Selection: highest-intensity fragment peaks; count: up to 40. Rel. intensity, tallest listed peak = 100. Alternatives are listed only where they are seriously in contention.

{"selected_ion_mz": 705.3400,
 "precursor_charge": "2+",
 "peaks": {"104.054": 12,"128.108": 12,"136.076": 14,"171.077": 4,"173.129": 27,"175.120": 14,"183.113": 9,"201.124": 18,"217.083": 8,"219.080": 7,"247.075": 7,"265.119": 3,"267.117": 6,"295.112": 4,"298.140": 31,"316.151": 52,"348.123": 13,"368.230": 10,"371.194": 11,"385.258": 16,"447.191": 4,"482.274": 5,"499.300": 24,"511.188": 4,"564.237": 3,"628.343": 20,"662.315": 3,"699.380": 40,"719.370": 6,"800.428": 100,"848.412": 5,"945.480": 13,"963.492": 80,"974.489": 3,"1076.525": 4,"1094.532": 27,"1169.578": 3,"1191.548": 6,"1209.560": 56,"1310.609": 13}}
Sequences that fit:
1. VTDMYTAENPLR - near certain
Bonds covered: 10 of 11
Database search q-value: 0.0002
Species: Streptomyces rimosus
Identified fragments:
ion	m/z
imm. M	104.054
imm. Y	136.076
a(2)	173.129
y(1)	175.120
b(2)-18	183.113
b(2)	201.124
int. TD	217.083
int. DM-28	219.080
int. DM	247.075
int. YT	265.119
int. MY-28	267.117
int. MY	295.112
b(3)-18	298.140
b(3)	316.151
int. TDM	348.123
y(3)-17	368.230
y(3)	385.258
b(4)	447.191
y(4)-17	482.274
y(4)	499.300
int. TDMY	511.188
y(5)	628.343
y(6)	699.380
y(7)	800.428
y(8)-18	945.480
y(8)	963.492
y(9)-18	1076.525
y(9)	1094.532
y(10)-18	1191.548
y(10)	1209.560
y(11)	1310.609

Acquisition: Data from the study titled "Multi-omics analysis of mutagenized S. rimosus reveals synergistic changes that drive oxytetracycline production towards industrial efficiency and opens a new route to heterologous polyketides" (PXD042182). The material is from Streptomyces rimosus subsp. rimosus. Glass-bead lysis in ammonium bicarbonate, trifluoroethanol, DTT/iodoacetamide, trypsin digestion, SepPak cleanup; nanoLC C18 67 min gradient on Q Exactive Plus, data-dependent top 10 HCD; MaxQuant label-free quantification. Conditions of this sample: material: cells. Proteins were proteolysed with trypsin. Charge deconvolution was applied to those fragments whose charge was readable.